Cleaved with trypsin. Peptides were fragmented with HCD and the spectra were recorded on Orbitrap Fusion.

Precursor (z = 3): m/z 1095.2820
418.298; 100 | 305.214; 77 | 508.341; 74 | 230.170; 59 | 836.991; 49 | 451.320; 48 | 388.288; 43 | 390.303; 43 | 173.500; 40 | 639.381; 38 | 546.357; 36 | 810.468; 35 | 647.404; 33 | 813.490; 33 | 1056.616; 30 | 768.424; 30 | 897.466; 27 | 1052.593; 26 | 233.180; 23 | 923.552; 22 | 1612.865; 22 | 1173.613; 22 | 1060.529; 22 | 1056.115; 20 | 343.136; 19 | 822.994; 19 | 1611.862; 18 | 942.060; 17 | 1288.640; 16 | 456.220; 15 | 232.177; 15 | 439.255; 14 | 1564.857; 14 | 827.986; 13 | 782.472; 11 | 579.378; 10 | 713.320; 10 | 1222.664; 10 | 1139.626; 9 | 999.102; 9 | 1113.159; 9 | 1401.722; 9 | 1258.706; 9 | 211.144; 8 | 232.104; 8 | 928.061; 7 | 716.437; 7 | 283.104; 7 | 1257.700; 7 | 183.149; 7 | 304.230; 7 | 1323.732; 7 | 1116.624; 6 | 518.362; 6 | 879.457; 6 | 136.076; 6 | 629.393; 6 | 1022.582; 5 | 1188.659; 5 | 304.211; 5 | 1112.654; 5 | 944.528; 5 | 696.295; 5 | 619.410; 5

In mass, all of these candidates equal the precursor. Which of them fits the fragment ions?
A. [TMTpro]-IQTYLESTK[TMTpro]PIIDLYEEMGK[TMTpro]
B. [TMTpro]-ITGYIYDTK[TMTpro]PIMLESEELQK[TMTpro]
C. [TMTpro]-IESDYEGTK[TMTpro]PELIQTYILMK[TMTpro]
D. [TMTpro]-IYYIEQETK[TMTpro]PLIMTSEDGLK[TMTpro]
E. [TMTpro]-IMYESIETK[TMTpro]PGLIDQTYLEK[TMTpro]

Choice A ([TMTpro]-IQTYLESTK[TMTpro]PIIDLYEEMGK[TMTpro]). Per candidate, the matched b and y ions number 24 for A, 3 for B, 2 for C, 2 for D and 2 for E.

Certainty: very strong, 99%
Assigned peaks: 451.320 [y1 +K[TMTpro]], 508.341 [y2 +G], 639.381 [y3 +M], 768.424 [y4 +E], 897.466 [y5 +E], 1060.529 [y6 +Y], 1173.613 [y7 +L], 1288.640 [y8 +D], 1401.722 [y9 +I], 1611.862 [y11 +PI], 1022.582 [y12++ +K[TMTpro]], 1116.624 [y14++ +ST], 418.298 [b1 +[TMTpro]-I], 546.357 [b2 +Q], 647.404 [b3 +T], 810.468 [b4 +Y], 923.552 [b5 +L], 1052.593 [b6 +E], 1139.626 [b7 +S], 836.991 [b9++ +TK[TMTpro]], 942.060 [b11++ +PI], 1056.115 [b13++ +ID], 1112.654 [b14++ +L], 1258.706 [b16++ +YE], 879.457 [y5-H2O], 629.393 [b3-H2O], 1222.664 [b8-H2O], 827.986 [b9-H2O++], 390.303 [a1], 518.362 [a2], 619.410 [a3], 782.472 [a4], 183.149 [int PI-CO], 211.144 [int PI], 439.255 [int PIID], 136.076 [immonium Y], 305.214 [intact tag], 1056.616 [b13++ M+1], 1113.159 [b14++ M+1], 1612.865 [y11 M+1]